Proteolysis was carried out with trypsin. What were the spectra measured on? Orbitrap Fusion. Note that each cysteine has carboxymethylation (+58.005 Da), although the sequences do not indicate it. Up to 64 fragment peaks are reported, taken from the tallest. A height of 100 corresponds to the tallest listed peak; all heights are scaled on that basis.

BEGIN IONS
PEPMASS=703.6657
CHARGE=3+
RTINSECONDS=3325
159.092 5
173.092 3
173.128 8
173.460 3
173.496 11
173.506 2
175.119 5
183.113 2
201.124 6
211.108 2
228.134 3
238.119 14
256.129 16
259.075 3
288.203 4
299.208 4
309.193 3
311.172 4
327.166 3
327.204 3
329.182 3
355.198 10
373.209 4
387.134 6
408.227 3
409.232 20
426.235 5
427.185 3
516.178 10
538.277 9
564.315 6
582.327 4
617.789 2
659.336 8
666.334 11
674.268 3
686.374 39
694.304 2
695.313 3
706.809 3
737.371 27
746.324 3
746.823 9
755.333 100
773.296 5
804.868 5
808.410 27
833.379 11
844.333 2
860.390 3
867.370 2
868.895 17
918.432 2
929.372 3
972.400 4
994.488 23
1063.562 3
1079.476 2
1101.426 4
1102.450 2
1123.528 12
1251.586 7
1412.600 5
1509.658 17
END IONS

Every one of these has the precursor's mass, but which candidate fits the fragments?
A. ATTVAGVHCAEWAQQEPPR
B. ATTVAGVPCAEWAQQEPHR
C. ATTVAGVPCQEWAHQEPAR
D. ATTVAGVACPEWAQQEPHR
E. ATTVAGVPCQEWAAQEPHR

E, sequence ATTVAGVPCQEWAAQEPHR. Matches (b and y ions) = 9 for A, 15 for B, 16 for C, 12 for D and 19 for E.

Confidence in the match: 0.99
Labelled peaks: 175.119 [y1]; 409.232 [y3]; 538.277 [y4]; 666.334 [y5]; 737.371 [y6]; 808.410 [y7]; 994.488 [y8]; 1123.528 [y9]; 1251.586 [y10]; 1412.600 [y11]; 706.809 [y11 2+]; 1509.658 [y12]; 755.333 [y12 2+]; 804.868 [y13 2+]; 833.379 [y14 2+]; 868.895 [y15 2+]; 918.432 [y16 2+]; 173.092 [b2]; 373.209 [b4]; 617.789 [y10-NH3 2+]; 746.324 [y12-H2O 2+]; 746.823 [y12-NH3 2+]; 860.390 [y15-NH3 2+]; 256.129 [b3-H2O]; 355.198 [b4-H2O]; 426.235 [b5-H2O]; 582.327 [b7-H2O]; 173.128 [int(TV-CO)]; 183.113 [int(TV-H2O)]; 201.124 [int(TV)]; 228.134 [int(VAG)]; 259.075 [int(PC)]; 327.204 [int(VAGV)]; 329.182 [int(TVAG)]; 387.134 [int(PCQ)]; 516.178 [int(PCQE)]; 773.296 [int(PCQEWA)]; 159.092 [imm(W)]